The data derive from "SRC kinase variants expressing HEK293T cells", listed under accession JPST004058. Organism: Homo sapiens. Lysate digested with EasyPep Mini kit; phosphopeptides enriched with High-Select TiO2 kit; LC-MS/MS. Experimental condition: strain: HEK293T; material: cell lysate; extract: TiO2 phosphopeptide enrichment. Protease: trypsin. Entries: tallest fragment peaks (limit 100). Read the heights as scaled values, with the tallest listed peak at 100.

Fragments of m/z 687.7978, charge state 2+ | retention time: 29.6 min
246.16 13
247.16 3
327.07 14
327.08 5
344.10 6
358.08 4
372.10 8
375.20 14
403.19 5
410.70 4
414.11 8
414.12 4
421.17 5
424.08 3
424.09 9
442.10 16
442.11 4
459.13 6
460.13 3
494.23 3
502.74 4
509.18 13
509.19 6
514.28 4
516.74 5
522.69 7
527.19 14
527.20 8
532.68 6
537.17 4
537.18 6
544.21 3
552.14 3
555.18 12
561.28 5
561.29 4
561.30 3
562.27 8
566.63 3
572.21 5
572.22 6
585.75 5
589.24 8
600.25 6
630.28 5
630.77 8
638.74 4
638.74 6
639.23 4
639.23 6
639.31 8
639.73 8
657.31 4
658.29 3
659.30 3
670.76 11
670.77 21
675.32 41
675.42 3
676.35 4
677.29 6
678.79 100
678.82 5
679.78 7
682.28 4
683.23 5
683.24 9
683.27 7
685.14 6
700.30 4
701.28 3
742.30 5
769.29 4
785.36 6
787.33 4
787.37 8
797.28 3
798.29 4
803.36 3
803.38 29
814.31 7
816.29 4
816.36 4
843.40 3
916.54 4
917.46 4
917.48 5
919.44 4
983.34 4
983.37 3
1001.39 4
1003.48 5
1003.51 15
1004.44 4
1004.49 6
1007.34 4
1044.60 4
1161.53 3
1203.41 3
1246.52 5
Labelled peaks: 246.16 (y_2 +AR); 375.20 (y_3 +E); 561.28 (y_4 +W); 675.32 (y_5 +N); 803.38 (y_6 +Q); 1003.51 (y_8 +SL); 1246.52 (y_9 +Y[+79.9663]); 372.10 (b_2 +QY[+79.9663]); 459.13 (b_3 +S); 572.22 (b_4 +L); 814.31 (b_6 +QN); 657.31 (y_5-H2O); 658.29 (y_5-NH3); 785.36 (y_6-H2O); 442.10 (b_3-NH3); 555.18 (b_4-NH3); 683.24 (b_5-NH3); 797.28 (b_6-NH3); 983.37 (b_7-NH3); 344.10 (a_2); 678.79 (precursor-H2O++)
Top hit: QY[+79.9663]SLQNWEAR (prob. 99%)
Precursor mass error: +3.3 ppm
Intensity explained: 42%
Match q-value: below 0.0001
From protein: Glutathione synthetase (GSS, P48637)
Location: 274-283
Taxon: Homo sapiens
Stretches of unproven order: A9-R10